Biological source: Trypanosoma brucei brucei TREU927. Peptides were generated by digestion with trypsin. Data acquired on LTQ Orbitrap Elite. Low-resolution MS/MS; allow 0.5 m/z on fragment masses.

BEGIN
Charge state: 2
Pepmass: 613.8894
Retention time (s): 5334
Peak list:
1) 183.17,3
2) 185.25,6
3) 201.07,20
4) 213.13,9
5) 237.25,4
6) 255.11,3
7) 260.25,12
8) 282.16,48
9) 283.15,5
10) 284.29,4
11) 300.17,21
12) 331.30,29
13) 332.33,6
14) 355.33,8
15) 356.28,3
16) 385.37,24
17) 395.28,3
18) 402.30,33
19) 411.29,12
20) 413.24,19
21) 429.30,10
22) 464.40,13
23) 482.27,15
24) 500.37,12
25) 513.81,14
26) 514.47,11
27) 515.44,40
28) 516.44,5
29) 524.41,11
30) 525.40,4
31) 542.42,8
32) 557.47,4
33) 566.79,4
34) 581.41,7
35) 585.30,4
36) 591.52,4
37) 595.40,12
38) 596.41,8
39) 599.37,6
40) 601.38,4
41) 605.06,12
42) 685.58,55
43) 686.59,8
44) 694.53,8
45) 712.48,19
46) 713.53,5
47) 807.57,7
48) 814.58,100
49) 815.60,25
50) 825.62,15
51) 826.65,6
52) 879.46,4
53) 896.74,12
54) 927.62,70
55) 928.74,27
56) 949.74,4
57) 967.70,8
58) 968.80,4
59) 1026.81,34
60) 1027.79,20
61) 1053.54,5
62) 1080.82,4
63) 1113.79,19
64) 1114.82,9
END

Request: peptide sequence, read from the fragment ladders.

For the precursor at m/z 613.8894 in charge state 2+, the neutral mass is 1225.764 Da.

The y ladder begins at 19.018 (water plus a proton) and is read from the C-terminus:
y2 260.25: +241.23 = perhaps K/Q + L/I (order unknown)
y3 331.30: +71.05 = A
y4 402.30: +71.00 = A
y5 515.44: +113.14 = L/I
y7 685.58: +170.14 = perhaps A + V, or G + L/I (order unknown)
y8 814.58: +129.00 = E
y9 927.62: +113.04 = L/I
y10 1026.81: +99.19 = V
y11 1113.79: +86.98 = S
From the last y ion to the intact peptide (MH+): 112.98 = L/I

Beginning at a proton (1.007), read the b ions from the N-terminus:
b2 201.07: +200.06 = perhaps A + E, or L/I + S, or T + V (order unknown)
b3 300.17: +99.10 = V
b4 413.24: +113.07 = L/I
b5 542.42: +129.18 = E
b7 712.48: +170.06 = perhaps A + V, or G + L/I (order unknown)
b8 825.62: +113.14 = L/I
b9 896.74: +71.12 = A
b10 967.70: +70.96 = A
b11 1080.82: +113.12 = L/I
Interval from the last b ion to the full peptide (MH+ less H2O): 127.94 = K/Q

Result: LSVLE{170.06}LAAL(K/Q), incomplete where a mass is shown. Read L as L or I.

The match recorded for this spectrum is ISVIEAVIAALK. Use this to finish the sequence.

AV weighs 170.106, for the gap of 170.06.
The whole peptide comes to 1225.765 Da, against 1225.764 measured.

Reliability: confident, 99%
Peak annotations:
b2-H2O	183.17
b2	201.07
y2	260.25
b3-H2O	282.16
b3	300.17
y3	331.30
a4	385.37
b4-H2O	395.28
y4	402.30
b4	413.24
y9^2	464.40
y10^2	513.81
y5	515.44
y5 13C	516.44
b5-H2O	524.41
b5	542.42
y11^2	557.47
b6-H2O	595.40
precursor-H2O^2	605.06
y7	685.58
y7 13C	686.59
b7-H2O	694.53
b7	712.48
b7 13C	713.53
b8-H2O	807.57
y8	814.58
y8 13C	815.60
b8	825.62
b8 13C	826.65
b9	896.74
y9	927.62
y9 13C	928.74
b10-H2O	949.74
b10	967.70
b10 13C	968.80
y10	1026.81
y10 13C	1027.79
b11	1080.82
y11	1113.79
y11 13C	1114.82